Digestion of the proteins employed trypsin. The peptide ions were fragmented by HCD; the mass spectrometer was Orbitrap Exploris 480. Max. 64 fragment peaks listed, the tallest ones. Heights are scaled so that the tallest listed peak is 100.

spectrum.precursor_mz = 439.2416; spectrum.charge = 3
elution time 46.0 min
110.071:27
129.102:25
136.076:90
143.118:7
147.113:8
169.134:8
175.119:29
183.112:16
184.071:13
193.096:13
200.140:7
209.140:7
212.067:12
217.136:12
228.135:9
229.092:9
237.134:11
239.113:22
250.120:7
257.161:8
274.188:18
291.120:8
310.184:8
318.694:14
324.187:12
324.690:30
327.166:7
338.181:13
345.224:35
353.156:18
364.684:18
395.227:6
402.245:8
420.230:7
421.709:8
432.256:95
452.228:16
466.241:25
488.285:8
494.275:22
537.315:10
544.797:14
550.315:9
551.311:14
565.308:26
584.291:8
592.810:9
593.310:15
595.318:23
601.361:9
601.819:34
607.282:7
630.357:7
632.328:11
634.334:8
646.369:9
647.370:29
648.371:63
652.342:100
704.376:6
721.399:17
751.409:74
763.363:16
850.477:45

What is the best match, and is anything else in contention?
LNTHVVGYSAVR
Confidence: confident

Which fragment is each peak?
175.12 [y1], 274.19 [y2], 345.22 [y3], 432.26 [y4], 595.32 [y5], 652.34 [y6], 751.41 [y7], 850.48 [y8], 494.28 [y9++], 544.80 [y10++], 601.82 [y11++], 228.14 [b2], 466.24 [b4], 565.31 [b5], 721.40 [b7], 257.16 [y2-NH3], 634.33 [y6-H2O], 592.81 [y11-H2O++], 593.31 [y11-NH3++], 646.37 [b6-H2O], 704.38 [b7-NH3], 200.14 [a2], 537.32 [a5], 209.14 [int. HV-CO], 237.13 [int. HV], 239.11 [int. TH], 338.18 [int. THV], 353.16 [int. NTH], 452.23 [int. NTHV], 110.07 [imm H], 136.08 [imm Y]

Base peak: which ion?
That's y6 at m/z 652.342, in other words the last 6 residues (GYSAVR), charge 1+.

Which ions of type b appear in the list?
b2, b4, b5 and b7.

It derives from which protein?
ATP-dependent Clp protease ATP-binding subunit ClpX (clpX, A0A414L2L5, Bacteroides intestinalis), residues 263 to 274.

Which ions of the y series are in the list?
y1, y2, y3, y4, y5, y6, y7, y8, y9, y10 and y11.